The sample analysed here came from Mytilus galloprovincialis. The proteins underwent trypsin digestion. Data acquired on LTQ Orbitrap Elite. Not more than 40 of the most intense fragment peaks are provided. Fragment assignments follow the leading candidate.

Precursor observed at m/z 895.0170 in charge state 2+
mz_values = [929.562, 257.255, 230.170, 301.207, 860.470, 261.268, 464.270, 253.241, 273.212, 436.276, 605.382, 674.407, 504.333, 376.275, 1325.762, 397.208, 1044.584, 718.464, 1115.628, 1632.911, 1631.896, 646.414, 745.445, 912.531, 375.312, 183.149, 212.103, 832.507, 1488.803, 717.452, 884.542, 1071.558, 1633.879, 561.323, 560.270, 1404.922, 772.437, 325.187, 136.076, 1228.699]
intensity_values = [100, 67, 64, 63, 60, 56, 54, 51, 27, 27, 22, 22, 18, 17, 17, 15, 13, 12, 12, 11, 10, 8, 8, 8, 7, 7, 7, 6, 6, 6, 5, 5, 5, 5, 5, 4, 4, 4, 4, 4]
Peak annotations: 376.28 is y1 +K[+229.1629], 504.33 is y2 +Q, 605.38 is y3 +T, 718.46 is y4 +L, 832.51 is y5 +N, 929.56 is y6 +P, 1044.58 is y7 +D, 1115.63 is y8 +A, 1228.70 is y9 +L, 1325.76 is y10 +P, 301.21 is b1 +[+229.1629]-A, 464.27 is b2 +Y, 561.32 is b3 +P, 674.41 is b4 +L, 745.45 is b5 +A, 860.47 is b6 +D, 1071.56 is b8 +PN, 912.53 is y6-NH3, 273.21 is a1, 436.28 is a2, 646.41 is a4, 717.45 is a5, 212.10 is internal PN, 325.19 is internal PNL, 397.21 is internal PLAD, 136.08 is imm Y, 230.17 is intact tag
Ranking:
- [+229.1629]-AYPLADPNLTQK[+229.1629] (99%)
PTMs: a TMT 6/10/11-plex tag on the N-terminus and a TMT 6/10/11-plex tag on K12
Matched intensity: 72%
Bond coverage: 11 of 11
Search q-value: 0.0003
From protein: Hexosyltransferase (MGAL_10B061145, A0A8B6H139)
Protein positions: 342-353
Protein's organism: Mytilus galloprovincialis
Neutral mass: 1788.019 Da
Residues whose order the peaks leave open: none